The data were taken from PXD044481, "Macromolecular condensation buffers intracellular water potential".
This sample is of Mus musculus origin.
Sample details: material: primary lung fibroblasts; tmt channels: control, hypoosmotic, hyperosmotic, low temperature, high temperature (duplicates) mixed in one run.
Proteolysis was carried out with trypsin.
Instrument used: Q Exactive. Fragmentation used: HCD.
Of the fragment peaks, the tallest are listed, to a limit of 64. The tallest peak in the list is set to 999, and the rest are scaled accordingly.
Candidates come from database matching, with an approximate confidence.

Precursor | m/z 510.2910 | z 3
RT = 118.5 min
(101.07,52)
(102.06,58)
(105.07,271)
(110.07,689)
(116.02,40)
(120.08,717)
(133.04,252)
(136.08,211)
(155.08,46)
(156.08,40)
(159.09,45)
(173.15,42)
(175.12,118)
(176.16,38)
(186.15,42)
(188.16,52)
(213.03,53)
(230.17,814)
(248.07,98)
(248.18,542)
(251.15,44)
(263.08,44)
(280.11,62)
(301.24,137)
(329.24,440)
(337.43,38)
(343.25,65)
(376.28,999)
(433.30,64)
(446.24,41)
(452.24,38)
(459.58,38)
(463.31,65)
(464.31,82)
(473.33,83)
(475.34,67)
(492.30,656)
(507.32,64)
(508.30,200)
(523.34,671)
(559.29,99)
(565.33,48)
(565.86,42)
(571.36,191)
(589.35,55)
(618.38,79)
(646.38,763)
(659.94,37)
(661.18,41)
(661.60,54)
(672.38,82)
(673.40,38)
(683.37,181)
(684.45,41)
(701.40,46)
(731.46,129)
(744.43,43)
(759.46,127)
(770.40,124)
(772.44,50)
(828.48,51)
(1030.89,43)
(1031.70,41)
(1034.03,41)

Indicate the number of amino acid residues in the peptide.
9 residues in total.

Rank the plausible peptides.
(tmt)-VYPGLSC(cam)FK(tmt)
Estimated confidence: secure, 99%

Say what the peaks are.
376.28 = y1 | 523.34 = y2 | 683.37 = y3 | 770.40 = y4 | 329.24 = b1 | 492.30 = b2 | 589.35 = b3 | 646.38 = b4 | 759.46 = b5 | 828.48 = b6-H2O | 301.24 = a1 | 464.31 = a2 | 618.38 = a4 | 731.46 = a5 | 155.08 = PG internal | 248.07 = SC(cam) internal | 120.08 = immonium F | 133.04 = immonium C(cam) | 136.08 = immonium Y | 230.17 = tag ion

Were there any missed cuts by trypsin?
No missed cleavages.

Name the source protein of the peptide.
Histone acetyltransferase KAT2A (Kat2a, Q9JHD2), residues 682 to 690 (other genes whose proteins hold it: 1).

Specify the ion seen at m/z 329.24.
m/z 329.24 is b1: the first residue (V), charge 1+.